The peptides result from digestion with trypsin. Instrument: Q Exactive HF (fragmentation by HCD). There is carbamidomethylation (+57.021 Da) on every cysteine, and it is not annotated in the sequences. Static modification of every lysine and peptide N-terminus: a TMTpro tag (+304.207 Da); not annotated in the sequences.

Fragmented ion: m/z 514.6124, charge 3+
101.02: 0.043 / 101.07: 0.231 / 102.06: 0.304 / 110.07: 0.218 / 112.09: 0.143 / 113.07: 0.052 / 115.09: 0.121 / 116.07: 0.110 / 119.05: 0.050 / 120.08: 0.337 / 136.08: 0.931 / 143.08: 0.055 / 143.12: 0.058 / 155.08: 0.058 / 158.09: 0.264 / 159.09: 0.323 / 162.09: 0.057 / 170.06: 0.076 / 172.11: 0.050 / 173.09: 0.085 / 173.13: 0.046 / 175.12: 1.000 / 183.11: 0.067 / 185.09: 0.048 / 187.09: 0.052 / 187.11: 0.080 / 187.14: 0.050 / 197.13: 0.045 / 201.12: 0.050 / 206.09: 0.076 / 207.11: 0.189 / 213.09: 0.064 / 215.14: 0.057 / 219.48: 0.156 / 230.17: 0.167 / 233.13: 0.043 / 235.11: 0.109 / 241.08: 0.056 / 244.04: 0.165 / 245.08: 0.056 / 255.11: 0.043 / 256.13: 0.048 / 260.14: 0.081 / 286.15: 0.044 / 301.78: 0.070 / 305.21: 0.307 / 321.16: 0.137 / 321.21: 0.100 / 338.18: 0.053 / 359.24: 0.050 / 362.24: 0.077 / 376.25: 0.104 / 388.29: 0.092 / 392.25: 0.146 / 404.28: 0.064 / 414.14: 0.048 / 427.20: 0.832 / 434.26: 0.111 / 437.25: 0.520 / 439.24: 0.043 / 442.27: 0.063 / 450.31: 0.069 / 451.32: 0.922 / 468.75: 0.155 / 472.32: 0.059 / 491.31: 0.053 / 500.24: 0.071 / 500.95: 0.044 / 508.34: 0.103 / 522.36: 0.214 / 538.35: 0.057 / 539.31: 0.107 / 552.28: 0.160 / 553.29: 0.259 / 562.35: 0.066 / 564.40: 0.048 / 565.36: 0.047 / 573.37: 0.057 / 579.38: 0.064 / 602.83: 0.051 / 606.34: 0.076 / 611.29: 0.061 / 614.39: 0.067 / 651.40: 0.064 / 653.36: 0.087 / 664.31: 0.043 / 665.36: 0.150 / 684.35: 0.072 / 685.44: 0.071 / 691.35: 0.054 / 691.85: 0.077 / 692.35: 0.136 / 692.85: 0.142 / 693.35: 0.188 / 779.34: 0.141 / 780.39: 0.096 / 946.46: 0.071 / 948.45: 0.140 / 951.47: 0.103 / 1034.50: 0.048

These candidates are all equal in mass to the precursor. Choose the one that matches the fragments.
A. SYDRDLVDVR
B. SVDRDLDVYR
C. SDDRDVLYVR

B fits best. Per candidate, the matched b and y ions number 3 for A, 13 for B and 5 for C.

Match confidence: almost certain, 99%
What each peak is:
* 175.12 = y(1)
* 136.08 = Y immonium
* 437.25 = y(3)
* 305.21 = cleaved tag
* 158.09 = y(1)-NH3
* 553.29 = b(7) 2+
* 552.28 = y(4)
* 468.75 = y(7) 2+
* 665.36 = y(5)
* 392.25 = b(1)
* 112.09 = R-NH3 immonium
* 321.16 = y(2)-NH3
* 780.39 = y(6)
* 606.34 = b(3)
* 500.24 = internal DRDL
* 491.31 = b(2)
* 338.18 = y(2)
* 602.83 = b(8) 2+
* 439.24 = b(5) 2+